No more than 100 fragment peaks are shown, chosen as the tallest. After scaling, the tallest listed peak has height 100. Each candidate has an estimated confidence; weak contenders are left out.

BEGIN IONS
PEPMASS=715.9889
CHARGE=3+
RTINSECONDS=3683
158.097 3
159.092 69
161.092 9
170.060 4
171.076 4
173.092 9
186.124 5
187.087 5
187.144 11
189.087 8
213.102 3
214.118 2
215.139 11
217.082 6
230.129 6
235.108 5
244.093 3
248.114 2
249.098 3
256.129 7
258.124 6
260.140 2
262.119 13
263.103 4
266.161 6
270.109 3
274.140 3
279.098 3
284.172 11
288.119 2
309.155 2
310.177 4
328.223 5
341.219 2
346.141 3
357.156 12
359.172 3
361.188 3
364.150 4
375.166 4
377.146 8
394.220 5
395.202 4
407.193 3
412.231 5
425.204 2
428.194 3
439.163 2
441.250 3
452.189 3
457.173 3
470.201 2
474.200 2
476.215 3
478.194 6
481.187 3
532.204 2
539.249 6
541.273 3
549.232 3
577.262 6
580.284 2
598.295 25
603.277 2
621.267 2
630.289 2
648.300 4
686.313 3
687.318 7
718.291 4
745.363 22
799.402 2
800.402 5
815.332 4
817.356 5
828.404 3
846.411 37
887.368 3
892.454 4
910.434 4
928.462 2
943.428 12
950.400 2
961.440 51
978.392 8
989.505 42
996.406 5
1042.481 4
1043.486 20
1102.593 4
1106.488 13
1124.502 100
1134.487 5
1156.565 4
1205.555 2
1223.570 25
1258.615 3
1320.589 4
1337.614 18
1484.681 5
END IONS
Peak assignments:
  284.17 y2 +HK
  412.23 y3 +Q
  541.27 y4 +E
  598.30 y5 +G
  745.36 y6 +F
  846.41 y7 +T
  961.44 y8 +D
  1124.50 y9 +Y
  1223.57 y10 +V
  1337.61 y11 +N
  1484.68 y12 +F
  189.09 b2 +ST
  375.17 b3 +W
  266.16 y2-H2O
  394.22 y3-H2O
  395.20 y3-NH3
  580.28 y5-H2O
  828.40 y7-H2O
  943.43 y8-H2O
  1106.49 y9-H2O
  1205.56 y10-H2O
  603.28 y10-H2O++
  1320.59 y11-NH3
  171.08 b2-H2O
  357.16 b3-H2O
  428.19 b4-H2O
  161.09 a2
  186.12 int(NV-CO)
  214.12 int(NV)
  217.08 int(TD)
  230.13 int(WA-CO)
  235.11 int(DF-CO)
  258.12 int(WA)
  262.12 int(FN)
  263.10 int(DF)
  270.11 int(ATD-H2O)
  279.10 int(YD)
  288.12 int(ATD)
  346.14 int(TDF-H2O)
  359.17 int(TWA)
  361.19 int(FNV)
  364.15 int(TDF)
  377.15 int(DFN)
  452.19 int(GEQH)
  474.20 int(WATD)
  476.22 int(DFNV)
  478.19 int(TDFN)
  159.09 imm. W
Best match: STWATDFNVYDTFGEQHK, 0.99
Theoretical neutral mass: 2144.9439 Da; Cleavages seen: 13 of 17; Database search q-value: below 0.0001; Precursor neutral mass: 2144.945 Da
Apparently also in the isolation window: TATIDQLFNDYK (2+), giving b2 173.09, b3 274.14, y2 310.18, y3 425.20, y4 539.25, y5 686.31, y6 799.40, y8 1042.48

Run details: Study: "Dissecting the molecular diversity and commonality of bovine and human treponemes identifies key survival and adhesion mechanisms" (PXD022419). Experimental condition: organism: Treponema phagedenis; material: cell pellet. Digest: trypsin. Data acquired on Q Exactive.